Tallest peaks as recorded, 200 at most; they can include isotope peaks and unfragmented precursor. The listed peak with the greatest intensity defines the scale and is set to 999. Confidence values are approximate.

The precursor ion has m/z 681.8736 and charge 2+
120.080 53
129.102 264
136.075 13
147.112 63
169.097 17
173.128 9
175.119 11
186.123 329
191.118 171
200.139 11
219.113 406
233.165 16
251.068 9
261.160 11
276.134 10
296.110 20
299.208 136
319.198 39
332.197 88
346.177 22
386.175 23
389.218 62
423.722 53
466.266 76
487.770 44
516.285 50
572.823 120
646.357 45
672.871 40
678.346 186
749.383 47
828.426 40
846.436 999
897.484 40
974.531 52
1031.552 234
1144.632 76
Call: AFIGKPAPDFTAK (99%)
Modifications: none | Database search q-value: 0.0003 | Source protein: thioredoxin-dependent peroxiredoxin (HPBE_LOCUS24496, A0A183GP77) | Protein's organism: Heligmosomoides polygyrus | Observed mass: 1361.733 Da | Stretches of unproven order: P8-D9, T11-A12
Peak assignments: 846.436 = y8 | 219.113 = b2 | 186.123 = internal-GK | 129.102 = y1-H2O | 1031.552 = y10 | 678.346 = y6 | 191.118 = a2 | 299.208 = internal-IGK | 572.823 = y11++ | 332.197 = b3 | 1144.632 = y11 | 466.266 = y4 | 147.112 = y1 | 389.218 = b4 | 120.080 = imm F | 423.722 = y8++ | 974.531 = y9 | 516.285 = y10++ | 749.383 = y7 | 646.357 = y12++ | 487.770 = y9++ | 672.871 = precursor-H2O++ | 828.426 = y8-H2O | 897.484 = b9 | 319.198 = y3 | 169.097 = internal-PA | 233.165 = internal-FI-CO | 200.139 = y2-H2O | 261.160 = internal-FI

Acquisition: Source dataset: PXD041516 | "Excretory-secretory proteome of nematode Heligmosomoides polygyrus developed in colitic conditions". In terms of species, the sample is from Heligmosomoides polygyrus bakeri. Experimental condition: material: excretory-secretory products; time: L4 stage (6 days post infection). The protein sample was treated with trypsin for digestion. For these measurements the instrument was LTQ Orbitrap Elite.